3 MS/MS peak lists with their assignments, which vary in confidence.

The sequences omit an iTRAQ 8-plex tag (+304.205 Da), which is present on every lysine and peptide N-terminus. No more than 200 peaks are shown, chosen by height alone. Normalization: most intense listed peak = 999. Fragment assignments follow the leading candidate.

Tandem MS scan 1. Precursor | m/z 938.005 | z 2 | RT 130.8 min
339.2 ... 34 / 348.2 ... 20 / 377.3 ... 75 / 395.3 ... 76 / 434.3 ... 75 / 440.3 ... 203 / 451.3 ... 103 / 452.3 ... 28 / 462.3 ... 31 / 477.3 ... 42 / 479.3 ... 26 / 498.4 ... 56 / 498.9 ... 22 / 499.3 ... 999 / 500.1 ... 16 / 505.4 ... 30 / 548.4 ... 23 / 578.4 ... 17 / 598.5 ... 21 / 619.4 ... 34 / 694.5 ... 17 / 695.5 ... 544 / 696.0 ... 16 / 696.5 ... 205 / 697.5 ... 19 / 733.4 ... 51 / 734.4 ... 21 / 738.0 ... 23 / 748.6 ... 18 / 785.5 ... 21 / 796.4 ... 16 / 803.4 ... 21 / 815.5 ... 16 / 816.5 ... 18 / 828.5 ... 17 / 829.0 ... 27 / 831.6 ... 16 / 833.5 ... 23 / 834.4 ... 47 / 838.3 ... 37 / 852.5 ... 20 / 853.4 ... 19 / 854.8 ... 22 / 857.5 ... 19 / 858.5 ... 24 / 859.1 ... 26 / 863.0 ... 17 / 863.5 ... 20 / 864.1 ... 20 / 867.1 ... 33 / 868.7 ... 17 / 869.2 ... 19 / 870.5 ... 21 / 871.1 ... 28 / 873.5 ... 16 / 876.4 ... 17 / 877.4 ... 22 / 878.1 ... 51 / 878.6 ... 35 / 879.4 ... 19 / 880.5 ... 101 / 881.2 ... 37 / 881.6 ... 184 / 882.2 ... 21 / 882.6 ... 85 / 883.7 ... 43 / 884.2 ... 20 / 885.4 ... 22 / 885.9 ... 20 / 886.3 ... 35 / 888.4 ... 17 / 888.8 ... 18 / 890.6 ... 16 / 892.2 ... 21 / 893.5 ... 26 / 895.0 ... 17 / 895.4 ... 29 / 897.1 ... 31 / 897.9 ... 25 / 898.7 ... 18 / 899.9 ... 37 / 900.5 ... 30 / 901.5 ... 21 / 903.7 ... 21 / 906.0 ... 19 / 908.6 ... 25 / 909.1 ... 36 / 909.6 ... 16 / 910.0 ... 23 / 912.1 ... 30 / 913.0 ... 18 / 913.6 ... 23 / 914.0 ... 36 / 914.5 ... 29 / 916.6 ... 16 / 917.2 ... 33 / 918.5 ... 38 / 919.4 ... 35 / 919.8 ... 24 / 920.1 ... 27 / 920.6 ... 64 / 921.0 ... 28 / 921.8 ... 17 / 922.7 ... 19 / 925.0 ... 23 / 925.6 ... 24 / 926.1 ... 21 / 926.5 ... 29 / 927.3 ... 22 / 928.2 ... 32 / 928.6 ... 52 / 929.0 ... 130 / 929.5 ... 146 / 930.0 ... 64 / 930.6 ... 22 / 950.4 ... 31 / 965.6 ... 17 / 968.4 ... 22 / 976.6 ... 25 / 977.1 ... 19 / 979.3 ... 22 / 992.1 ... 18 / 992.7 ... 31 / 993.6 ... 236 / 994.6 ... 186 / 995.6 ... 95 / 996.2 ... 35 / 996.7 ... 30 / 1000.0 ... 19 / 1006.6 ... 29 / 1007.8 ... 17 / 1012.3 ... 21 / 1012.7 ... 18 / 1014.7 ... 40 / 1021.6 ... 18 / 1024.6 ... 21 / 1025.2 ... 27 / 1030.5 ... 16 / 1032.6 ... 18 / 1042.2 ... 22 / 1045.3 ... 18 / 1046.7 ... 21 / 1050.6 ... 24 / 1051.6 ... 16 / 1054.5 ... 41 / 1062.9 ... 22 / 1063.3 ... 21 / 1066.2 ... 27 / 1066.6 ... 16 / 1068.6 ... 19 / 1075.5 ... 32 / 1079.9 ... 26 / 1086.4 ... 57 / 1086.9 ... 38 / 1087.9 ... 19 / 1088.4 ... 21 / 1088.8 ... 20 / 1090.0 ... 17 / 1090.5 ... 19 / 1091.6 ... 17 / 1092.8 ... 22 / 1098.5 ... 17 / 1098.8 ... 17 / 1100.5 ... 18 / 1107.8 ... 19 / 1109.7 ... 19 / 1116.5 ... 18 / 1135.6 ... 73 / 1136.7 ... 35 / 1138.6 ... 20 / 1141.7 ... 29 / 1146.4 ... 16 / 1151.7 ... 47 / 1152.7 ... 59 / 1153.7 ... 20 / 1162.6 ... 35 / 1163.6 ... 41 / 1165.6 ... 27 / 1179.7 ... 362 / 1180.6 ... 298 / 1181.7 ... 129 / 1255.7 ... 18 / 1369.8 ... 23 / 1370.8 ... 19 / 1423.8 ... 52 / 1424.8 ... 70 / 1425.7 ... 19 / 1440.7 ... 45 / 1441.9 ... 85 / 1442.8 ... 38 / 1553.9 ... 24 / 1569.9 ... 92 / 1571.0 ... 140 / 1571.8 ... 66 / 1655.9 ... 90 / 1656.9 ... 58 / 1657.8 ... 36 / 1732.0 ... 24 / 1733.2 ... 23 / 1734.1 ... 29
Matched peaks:
y1	451.3
y2	598.5
y3	695.5
y4	881.6
y5	994.6
y6	1141.7
y8	1369.8
y9	1440.7
b2	505.4
b3	619.4
b4	733.4
b5	880.5
b6	993.6
b7	1179.7
b7-NH3	1162.6
a2	477.3
y1+i	452.3
b4+i	734.4
y5+i	995.6
b7+i	1180.6
y8+i	1370.8
Call: EANNFLWPFK with an M+1 precursor [probable]
Bonds covered: 9 of 9

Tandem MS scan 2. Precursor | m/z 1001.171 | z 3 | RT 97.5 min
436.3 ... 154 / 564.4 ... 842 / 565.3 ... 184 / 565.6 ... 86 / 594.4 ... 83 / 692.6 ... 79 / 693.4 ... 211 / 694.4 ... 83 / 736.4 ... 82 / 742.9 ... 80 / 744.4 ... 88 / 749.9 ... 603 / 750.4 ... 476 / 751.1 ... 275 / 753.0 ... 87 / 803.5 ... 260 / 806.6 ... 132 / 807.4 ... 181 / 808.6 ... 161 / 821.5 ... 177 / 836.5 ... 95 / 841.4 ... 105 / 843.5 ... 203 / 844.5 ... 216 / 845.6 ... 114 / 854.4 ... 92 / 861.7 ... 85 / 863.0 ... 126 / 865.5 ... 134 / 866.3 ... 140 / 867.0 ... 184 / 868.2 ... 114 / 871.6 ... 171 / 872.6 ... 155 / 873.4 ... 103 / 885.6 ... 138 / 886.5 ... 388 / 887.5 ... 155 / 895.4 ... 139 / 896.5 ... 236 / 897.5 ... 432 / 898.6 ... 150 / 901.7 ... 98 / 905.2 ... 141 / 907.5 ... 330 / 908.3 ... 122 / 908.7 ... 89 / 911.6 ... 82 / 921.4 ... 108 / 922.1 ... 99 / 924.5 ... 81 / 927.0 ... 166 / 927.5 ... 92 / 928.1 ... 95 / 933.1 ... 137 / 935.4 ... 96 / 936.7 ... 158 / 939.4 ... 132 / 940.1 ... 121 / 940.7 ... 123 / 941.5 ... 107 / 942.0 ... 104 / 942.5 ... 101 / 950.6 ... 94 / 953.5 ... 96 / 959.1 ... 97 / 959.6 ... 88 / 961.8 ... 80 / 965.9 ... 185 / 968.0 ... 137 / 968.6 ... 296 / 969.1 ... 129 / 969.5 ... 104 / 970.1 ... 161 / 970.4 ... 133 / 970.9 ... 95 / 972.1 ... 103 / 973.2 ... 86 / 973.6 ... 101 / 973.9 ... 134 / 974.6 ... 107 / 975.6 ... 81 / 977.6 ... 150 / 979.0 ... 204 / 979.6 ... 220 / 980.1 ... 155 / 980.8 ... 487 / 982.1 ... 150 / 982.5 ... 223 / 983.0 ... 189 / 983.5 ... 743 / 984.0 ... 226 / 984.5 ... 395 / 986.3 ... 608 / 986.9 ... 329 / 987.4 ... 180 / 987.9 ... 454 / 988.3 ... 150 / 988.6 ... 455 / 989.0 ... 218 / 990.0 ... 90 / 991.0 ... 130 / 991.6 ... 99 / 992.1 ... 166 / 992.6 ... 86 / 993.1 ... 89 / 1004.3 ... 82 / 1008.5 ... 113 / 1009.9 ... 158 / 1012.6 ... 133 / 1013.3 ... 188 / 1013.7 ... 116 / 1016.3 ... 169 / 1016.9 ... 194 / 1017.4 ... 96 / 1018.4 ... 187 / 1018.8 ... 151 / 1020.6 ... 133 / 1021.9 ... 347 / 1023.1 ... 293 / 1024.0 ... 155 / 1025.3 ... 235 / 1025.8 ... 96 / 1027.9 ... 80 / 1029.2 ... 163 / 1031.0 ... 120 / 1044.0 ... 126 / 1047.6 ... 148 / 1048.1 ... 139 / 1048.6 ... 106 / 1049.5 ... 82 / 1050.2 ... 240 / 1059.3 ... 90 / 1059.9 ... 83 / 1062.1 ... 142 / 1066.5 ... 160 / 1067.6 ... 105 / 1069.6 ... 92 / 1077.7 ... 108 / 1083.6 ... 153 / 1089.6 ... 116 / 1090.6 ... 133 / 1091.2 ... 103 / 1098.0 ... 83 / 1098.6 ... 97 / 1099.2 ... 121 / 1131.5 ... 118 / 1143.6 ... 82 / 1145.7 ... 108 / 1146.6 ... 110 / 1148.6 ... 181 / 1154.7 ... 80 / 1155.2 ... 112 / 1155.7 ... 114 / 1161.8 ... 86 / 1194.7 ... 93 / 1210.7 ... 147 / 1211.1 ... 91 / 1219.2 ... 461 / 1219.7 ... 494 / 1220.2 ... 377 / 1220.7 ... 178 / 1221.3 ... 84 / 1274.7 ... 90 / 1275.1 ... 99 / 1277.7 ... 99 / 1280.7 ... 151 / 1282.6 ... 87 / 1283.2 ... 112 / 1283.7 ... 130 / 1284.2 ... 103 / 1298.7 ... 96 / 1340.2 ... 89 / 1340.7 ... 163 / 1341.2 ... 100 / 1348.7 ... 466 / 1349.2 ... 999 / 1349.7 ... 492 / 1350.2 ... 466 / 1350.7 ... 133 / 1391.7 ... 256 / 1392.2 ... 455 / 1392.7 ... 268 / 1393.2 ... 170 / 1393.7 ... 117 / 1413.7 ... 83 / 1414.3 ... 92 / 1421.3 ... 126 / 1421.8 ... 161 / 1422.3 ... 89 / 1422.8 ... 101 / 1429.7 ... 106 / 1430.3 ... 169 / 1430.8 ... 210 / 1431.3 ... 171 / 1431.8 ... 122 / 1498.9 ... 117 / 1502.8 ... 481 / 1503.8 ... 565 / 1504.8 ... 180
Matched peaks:
y5	693.4
y6	806.6
y7	907.5
y8	1020.6
y9	1148.6
y10	1277.7
y12	1502.8
b1	436.3
b3	692.6
b4	821.5
b6	1066.5
b7	1498.9
b7²⁺	749.9
b17²⁺	1349.2
y4 or b2	564.4
y17²⁺ or b15²⁺	1219.2
y5+i	694.4
b6+i	1067.6
y12+i	1503.8
Call: MQQENMKPQEQLTLEPYER with an M+1 precursor [possible]; or MQ(+0.98)QENMKPQEQLTLEPYER [unlikely]

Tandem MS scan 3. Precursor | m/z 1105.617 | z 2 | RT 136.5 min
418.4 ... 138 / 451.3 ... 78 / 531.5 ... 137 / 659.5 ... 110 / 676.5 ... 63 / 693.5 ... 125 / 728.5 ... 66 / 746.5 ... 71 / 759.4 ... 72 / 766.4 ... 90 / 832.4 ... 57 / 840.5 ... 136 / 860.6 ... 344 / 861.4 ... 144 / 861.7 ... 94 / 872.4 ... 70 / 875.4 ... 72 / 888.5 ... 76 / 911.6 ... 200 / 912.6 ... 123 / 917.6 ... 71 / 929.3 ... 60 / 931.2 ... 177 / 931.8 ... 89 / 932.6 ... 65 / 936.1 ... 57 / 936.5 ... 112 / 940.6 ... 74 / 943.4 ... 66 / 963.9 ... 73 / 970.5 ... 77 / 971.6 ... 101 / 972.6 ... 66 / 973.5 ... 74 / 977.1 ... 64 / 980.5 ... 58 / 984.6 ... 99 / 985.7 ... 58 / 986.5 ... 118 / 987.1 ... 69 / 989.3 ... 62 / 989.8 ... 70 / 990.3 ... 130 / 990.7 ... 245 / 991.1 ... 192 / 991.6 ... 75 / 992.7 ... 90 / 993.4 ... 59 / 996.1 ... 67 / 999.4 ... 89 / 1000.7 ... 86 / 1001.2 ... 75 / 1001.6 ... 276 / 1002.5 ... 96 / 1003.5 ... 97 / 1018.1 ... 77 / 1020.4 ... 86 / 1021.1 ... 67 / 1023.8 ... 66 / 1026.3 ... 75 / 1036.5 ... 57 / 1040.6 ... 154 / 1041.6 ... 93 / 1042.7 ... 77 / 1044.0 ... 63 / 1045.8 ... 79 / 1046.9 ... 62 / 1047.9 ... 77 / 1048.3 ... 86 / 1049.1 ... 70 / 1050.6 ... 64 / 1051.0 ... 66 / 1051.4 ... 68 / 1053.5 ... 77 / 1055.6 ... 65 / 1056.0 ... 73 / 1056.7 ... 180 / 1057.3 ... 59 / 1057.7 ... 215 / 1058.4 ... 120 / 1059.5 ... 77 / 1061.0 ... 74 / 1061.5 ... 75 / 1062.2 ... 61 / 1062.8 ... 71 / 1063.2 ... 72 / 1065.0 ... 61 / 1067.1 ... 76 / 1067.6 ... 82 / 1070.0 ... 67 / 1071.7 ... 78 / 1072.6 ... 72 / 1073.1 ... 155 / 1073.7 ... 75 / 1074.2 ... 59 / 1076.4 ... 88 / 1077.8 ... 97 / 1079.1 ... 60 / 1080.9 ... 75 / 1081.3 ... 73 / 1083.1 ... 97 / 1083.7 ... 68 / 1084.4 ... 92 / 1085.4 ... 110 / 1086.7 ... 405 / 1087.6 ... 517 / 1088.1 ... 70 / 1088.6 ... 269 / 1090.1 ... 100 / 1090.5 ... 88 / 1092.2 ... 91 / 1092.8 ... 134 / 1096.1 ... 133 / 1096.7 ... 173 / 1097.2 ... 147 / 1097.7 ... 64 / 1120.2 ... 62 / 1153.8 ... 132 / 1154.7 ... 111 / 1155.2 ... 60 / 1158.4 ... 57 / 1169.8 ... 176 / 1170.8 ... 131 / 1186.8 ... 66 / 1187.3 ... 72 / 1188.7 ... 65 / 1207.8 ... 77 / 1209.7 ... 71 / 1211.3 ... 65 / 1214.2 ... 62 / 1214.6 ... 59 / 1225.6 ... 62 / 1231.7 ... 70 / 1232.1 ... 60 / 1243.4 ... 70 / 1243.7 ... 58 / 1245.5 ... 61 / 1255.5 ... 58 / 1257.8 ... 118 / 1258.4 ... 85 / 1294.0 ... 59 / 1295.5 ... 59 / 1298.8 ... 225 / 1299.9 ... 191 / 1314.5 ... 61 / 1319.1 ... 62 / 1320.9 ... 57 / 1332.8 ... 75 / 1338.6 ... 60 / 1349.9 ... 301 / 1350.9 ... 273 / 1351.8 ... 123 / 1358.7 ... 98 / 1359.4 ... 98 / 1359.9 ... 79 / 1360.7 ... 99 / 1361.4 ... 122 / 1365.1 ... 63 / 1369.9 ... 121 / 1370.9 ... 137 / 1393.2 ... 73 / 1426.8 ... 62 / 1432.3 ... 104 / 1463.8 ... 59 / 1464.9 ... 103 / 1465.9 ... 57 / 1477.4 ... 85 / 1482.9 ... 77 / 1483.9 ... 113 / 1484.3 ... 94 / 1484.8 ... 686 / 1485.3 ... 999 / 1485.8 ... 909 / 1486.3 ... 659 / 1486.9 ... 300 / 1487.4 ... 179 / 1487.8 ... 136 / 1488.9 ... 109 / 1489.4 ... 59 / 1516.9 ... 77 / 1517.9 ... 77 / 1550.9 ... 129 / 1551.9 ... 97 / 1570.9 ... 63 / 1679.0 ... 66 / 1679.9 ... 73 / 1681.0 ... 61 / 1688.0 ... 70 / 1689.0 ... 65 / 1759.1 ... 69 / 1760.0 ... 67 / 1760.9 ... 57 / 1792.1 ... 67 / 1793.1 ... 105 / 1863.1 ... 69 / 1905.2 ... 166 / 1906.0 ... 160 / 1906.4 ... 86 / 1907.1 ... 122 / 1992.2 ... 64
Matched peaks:
y1	451.3
y4	693.5
y5	840.5
y6	911.6
y7	1040.6
y8	1153.8
y10	1349.9
y11	1464.9
y14	1793.1
b1	418.4
b2	531.5
b3	659.5
b4	746.5
b7	1057.7
b10	1370.9
y4-NH3	676.5
y10-NH3	1332.8
b4-H2O	728.5
b6-H2O	940.6
precursor-H2O²⁺	1096.7
y6+i	912.6
y7+i	1041.6
y8+i	1154.7
y10+i	1350.9
y11+i	1465.9
Call: LLQSN(+0.98)PVLEAFGNAK [likely]; or LLQSNPVLEAFGNAK with an M+1 precursor [unlikely]
Either deamidation, or the instrument picked a heavier isotope.

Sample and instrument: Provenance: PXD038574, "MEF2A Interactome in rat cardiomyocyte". Sample organism: Rattus norvegicus. Anti-Flag magnetic bead IP, acidic elution, trypsin digestion, iTRAQ 6-plex labelling, pooled, C18 desalting and high-pH reversed-phase fractionation; nano-LC C18 on Orbitrap Fusion with SPS-MS3 quantification. Experimental condition: strain: Sprague Dawley; material: primary neonatal cardiomyocytes; treatment: anti-Flag immunoprecipitation; medium: DMEM/F12 with 10% fetal bovine serum; mixed conditions: 3 Flag-MEF2A transfected and 3 non-transfected control IPs. For digestion, trypsin was used. Precursors were fragmented using CID; instrument: Orbitrap Fusion. The fragment scans are low resolution (about ±0.5 m/z).